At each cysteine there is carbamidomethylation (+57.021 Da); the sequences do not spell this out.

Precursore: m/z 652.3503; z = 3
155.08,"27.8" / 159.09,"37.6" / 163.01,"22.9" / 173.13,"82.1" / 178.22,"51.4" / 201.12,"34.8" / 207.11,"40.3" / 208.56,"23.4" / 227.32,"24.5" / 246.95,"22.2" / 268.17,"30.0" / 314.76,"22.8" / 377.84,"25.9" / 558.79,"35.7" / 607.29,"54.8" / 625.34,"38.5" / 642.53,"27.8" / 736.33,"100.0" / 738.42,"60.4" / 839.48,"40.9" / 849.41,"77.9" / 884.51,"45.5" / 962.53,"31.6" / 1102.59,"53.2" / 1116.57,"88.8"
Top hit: HLNLFLTPGLLEAETMR
How sure: very likely
Runners-up: n/a
PTMs: none; Elemental formula: C88H143N23O25S; Precursor error: -2.8 ppm; Bonds covered: 6 of 16; Protein match: Inositol 1,4,5-trisphosphate-gated calcium channel ITPR2 (ITPR2, Q14571); Residues: 1259-1275; Species: Homo sapiens; Observed mass: 1954.029 Da
Identified fragments:
607.29 y5
736.33 y6
849.41 y7
1116.57 y10
558.79 y10²⁺
625.34 b5
738.42 b6
839.48 b7
155.08 int(PG)
268.17 int(PGL)

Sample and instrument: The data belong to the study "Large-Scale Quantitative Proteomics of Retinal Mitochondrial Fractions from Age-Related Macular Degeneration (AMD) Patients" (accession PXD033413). Origin (species): Homo sapiens. Sample conditions: material: retinal pigment epithelium, organelle-enriched fraction; clinical group: early AMD (Minnesota Grading System stage 2). For digestion, trypsin was used. The data come from Orbitrap Fusion Lumos.